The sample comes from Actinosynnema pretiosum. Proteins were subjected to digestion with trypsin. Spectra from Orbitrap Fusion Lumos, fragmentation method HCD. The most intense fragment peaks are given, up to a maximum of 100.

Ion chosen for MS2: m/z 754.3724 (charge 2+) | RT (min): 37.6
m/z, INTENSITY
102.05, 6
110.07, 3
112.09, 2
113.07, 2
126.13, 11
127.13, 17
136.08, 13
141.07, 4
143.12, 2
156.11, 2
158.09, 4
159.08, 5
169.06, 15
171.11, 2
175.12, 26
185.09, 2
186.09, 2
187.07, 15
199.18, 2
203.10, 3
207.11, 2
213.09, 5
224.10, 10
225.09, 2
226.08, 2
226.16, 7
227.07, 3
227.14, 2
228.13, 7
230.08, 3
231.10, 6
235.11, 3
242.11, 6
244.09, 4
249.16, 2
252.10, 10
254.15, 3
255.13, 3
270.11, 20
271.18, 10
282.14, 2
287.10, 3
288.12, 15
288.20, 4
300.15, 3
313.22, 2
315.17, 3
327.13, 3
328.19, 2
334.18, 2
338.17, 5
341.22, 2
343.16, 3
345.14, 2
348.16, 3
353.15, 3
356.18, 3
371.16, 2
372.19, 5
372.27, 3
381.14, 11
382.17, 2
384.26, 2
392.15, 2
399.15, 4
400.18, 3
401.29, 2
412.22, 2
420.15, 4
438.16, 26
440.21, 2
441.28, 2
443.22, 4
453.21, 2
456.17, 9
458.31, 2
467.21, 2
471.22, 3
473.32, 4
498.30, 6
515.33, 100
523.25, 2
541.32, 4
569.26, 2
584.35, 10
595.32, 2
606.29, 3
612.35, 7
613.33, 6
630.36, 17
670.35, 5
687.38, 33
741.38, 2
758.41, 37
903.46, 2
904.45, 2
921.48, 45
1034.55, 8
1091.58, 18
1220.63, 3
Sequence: EGTEGLYAGN(+0.98)GGLLR (0.99)
Modifications: deamidation on N10
Formula: C64H102N18O24
Matched intensity: 69%
Backbone bonds with an ion: 13 of 14
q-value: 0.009
Source protein: 3-isopropylmalate dehydrogenase (leuB, A0AA45L4A2)
Location: 122-136
Species: Actinosynnema pretiosum
Neutral mass: 1506.730 Da
Order not fixed by the main ion series: E1-G2
Annotated peaks:
ion	m/z
y5+	515.33
y9+	921.48
y8+	758.41
y7+	687.38
y1+	175.12
b3-H2O+	270.11
y11+	1091.58
y6+	630.36
b2-H2O+	169.06
b2+	187.07
b3+	288.12
Imm-Y	136.08
y2-NH3+	271.18
b5-H2O+	456.17
y10+	1034.55
int. GGL	228.13
int. TE	231.10
y6-NH3+	613.33
a1+	102.05
y5-NH3+	498.30
y7-NH3+	670.35
a2+	159.08
int. TE-H2O	213.09
y1-NH3+	158.09
y2+	288.20
int. AGN(+0.98)	244.09
b4-H2O+	399.15
int. GN(+0.98)G	230.08
int. EGL	300.15
int. GN(+0.98)GG	287.10
y12+	1220.63
int. TE-CO	203.10
int. N(+0.98)GGL	343.16
int. YA	235.11
y8-NH3+	741.38
b6-H2O+	569.26
int. GL-CO	143.12
int. GGLL	341.22
int. GL	171.11
y9-NH3+	904.45
y4+	458.31
y3-NH3+	384.26
int. YA-CO	207.11
y4-NH3+	441.28
y3+	401.29
int. GTEG	345.14
int. EGL-H2O	282.14
int. GLY	334.18
Imm-R-NH3	112.09